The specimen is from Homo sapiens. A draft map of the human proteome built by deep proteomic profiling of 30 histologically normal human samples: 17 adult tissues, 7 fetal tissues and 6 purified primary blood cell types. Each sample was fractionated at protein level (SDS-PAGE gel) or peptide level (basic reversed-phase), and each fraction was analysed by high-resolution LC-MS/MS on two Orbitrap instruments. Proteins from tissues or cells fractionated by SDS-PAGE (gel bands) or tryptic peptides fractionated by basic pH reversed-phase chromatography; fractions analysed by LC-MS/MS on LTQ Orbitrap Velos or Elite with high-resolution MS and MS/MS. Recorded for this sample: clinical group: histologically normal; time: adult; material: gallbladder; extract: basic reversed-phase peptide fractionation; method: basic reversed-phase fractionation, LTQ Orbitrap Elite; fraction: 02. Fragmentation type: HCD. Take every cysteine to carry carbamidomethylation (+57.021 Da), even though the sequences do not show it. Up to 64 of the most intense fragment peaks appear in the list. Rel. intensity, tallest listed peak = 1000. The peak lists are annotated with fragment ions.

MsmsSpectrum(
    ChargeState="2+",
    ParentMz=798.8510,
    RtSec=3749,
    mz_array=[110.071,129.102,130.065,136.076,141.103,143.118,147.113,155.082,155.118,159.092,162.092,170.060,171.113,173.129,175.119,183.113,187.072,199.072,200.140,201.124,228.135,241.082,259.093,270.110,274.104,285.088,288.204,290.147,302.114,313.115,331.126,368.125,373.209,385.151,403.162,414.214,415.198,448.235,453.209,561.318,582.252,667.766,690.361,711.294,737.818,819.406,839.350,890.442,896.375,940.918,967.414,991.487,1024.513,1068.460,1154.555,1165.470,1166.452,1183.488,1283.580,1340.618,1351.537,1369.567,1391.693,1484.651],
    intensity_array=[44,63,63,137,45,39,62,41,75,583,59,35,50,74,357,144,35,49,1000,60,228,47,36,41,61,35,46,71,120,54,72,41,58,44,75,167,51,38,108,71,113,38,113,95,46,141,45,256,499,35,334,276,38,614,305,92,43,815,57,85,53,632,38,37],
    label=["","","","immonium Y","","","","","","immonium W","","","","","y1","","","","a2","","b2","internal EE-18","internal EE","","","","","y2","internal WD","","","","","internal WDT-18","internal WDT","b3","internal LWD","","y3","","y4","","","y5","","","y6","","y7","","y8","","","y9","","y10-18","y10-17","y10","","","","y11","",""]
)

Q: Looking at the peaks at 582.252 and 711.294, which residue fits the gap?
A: Gap 129.042: glutamate (E), residue mass 129.043.

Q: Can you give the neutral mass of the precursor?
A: Take the m/z, subtract 1.00728, multiply what remains by 2, and you get 1595.687 Da.

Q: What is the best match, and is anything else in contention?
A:
- NLWDTAGQEEYDR: 99%
Likely also present: LGSGEYTAEELCIR, charge 2, m/z 799.38; its peaks: b2 171.113, y2 288.204, y3 448.235, y4 561.318, y5 690.361, y6 819.406, y7 890.442, y8 991.487, y9 1154.555, y11 1340.618